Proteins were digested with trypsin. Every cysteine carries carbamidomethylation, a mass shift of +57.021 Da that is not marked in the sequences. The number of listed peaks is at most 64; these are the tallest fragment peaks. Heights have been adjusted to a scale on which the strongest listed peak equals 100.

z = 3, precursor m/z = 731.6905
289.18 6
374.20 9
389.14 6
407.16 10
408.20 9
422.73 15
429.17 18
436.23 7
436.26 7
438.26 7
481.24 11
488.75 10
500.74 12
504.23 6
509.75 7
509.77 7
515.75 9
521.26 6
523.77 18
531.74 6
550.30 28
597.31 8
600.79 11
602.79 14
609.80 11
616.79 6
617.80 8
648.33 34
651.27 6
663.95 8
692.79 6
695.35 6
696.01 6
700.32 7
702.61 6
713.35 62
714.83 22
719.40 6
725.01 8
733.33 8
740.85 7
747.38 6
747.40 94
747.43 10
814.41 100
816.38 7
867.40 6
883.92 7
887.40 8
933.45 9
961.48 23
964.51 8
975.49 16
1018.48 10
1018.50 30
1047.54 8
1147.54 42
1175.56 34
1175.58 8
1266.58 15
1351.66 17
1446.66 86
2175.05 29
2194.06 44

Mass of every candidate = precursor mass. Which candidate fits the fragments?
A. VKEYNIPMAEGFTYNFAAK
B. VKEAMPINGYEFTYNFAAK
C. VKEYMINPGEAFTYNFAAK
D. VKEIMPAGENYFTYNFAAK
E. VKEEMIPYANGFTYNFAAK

Final answer: A, VKEYNIPMAEGFTYNFAAK. Count the b and y ions that match: 20 for A, 9 for B, 11 for C, 9 for D and 12 for E.

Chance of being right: 99%
Explained peaks: 814.41 [y7], 747.40 [b6], 1446.66 [y13], 713.35 [y6], 1147.54 [y10], 1018.50 [y9], 550.30 [y5], 961.48 [y8], 714.83 [y13-H2O++], 523.77 [b9++], 975.49 [b8], 422.73 [b7++], 500.74 [y9-H2O++], 600.79 [y11-H2O++], 609.80 [y11++], 481.24 [y8++], 407.16 [int. EYN], 374.20 [b6++], 1175.58 [b10], 436.26 [y4], 740.85 [b13++], 509.75 [y9++], 616.79 [b11++], 719.40 [a6], 289.18 [y3]